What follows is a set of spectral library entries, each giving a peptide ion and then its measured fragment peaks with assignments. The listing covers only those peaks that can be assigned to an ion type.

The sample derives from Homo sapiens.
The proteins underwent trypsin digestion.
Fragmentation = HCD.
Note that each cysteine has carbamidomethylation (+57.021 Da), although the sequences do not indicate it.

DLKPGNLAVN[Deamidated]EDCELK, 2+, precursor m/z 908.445
BEGIN PEAKS
  129.103		100 (y1-H2O)
  130.087		3 (y1-NH3)
  147.113		6 (y1)
  201.124		8 (a2)
  229.119		2 (b2)
  242.187		5 (y2-H2O)
  260.198		9 (y2)
  269.126		6 (int PGN)
  339.204		4 (b3-H2O)
  357.214		4 (b3)
  382.210		4 (int PGNL)
  453.249		5 (int PGNLA)
  454.266		2 (b4)
  552.319		4 (int PGNLAV)
  608.302		1 (b6-NH3)
  730.343		18 (y13^2)
  738.423		2 (b7)
  785.885		2 (y14-NH3^2)
  794.395		18 (y14^2)
  809.459		2 (b8)
  850.933		11 (y15^2)
  899.447		3 (parent-H2O^2)
  899.940		7 (parent-NH3^2)
  1007.440		10 (y8)
  1078.477		15 (y9)
  1191.565		6 (y10)
  1305.606		3 (y11)
  1362.630		5 (y12)
  1441.672		4 (y13-H2O)
  1442.661		7 (y13-NH3)
  1459.680		76 (y13)
  1556.697		4 (b14)
  1669.788		2 (b15)
END PEAKS
Assignment confidence: 99%

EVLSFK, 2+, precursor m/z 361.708
BEGIN PEAKS
  120.081		14 (Imm-F)
  129.103		30 (y1-H2O)
  130.087		17 (y1-NH3)
  147.114		42 (y1)
  201.124		37 (a2)
  207.114		18 (int SF-CO)
  211.109		9 (b2-H2O)
  229.118		4 (b2)
  235.108		4 (int SF)
  247.654		9 (y4^2)
  276.172		5 (y2-H2O)
  294.182		41 (y2)
  324.194		3 (b3-H2O)
  381.215		100 (y3)
  411.226		2 (b4-H2O)
  476.289		10 (y4-H2O)
  494.299		63 (y4)
  593.369		3 (y5)
END PEAKS
Assignment confidence: 99%

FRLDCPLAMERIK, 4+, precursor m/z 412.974
BEGIN PEAKS
  104.054		9 (Imm-M)
  120.081		44 (Imm-F)
  129.103		31 (y1-H2O)
  130.087		23 (y1-NH3)
  133.044		48 (Imm-C(cam))
  147.113		28 (y1)
  157.134		14 (int LA-CO)
  183.150		71 (int PL-CO)
  185.129		8 (int LA)
  201.125		17 (int LD-CO)
  211.145		26 (int PL)
  229.119		12 (int LD)
  260.199		7 (y2)
  266.648		15 (b4^2)
  282.182		11 (int PLA)
  287.151		32 (b2-NH3)
  304.178		25 (b2)
  319.858		32 (y8^3)
  338.695		16 (y5^2)
  346.664		8 (b5^2)
  374.214		39 (y6^2)
  385.220		10 (int RLD)
  416.298		10 (y3)
  430.756		21 (y7^2)
  479.284		40 (y8^2)
  488.229		9 (int AMER)
  532.290		100 (b4)
  545.340		33 (y4)
  676.383		37 (y5)
  692.321		36 (b5)
  747.420		80 (y6)
  860.506		29 (y7)
END PEAKS
Assignment confidence: 99%

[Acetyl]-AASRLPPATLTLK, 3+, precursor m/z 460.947
BEGIN PEAKS
  114.056		32 (b1)
  129.103		77 (y1-H2O)
  130.087		56 (y1-NH3)
  147.113		100 (y1)
  167.082		13 (b2-H2O)
  185.093		28 (b2)
  260.197		29 (y2)
  315.178		10 (int ASR)
  372.238		11 (y7^2)
  420.762		13 (y8^2)
  428.225		76 (b4)
  513.320		23 (a5)
  541.312		88 (b5)
  575.377		14 (y5)
  598.870		10 (y11^2)
  634.392		38 (y12^2)
  646.413		15 (y6)
  725.455		15 (y7-H2O)
  743.471		40 (y7)
END PEAKS
Assignment confidence: 99%

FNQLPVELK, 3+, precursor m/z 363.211
BEGIN PEAKS
  101.072		41 (Imm-Q)
  102.056		6 (Imm-E)
  120.081		100 (Imm-F)
  129.103		54 (y1-H2O)
  130.087		38 (y1-NH3)
  147.113		73 (y1)
  234.125		20 (a2)
  245.092		7 (b2-NH3)
  260.198		42 (y2)
  262.120		52 (b2)
  293.185		14 (y5^2)
  326.172		39 (int PVE)
  371.233		40 (y3-H2O)
  373.150		15 (b3-NH3)
  389.241		15 (y3)
  390.178		49 (b3)
  439.257		13 (int LPVE)
  488.310		19 (y4)
  503.263		14 (b4)
  585.363		39 (y5)
END PEAKS
Assignment confidence: 99%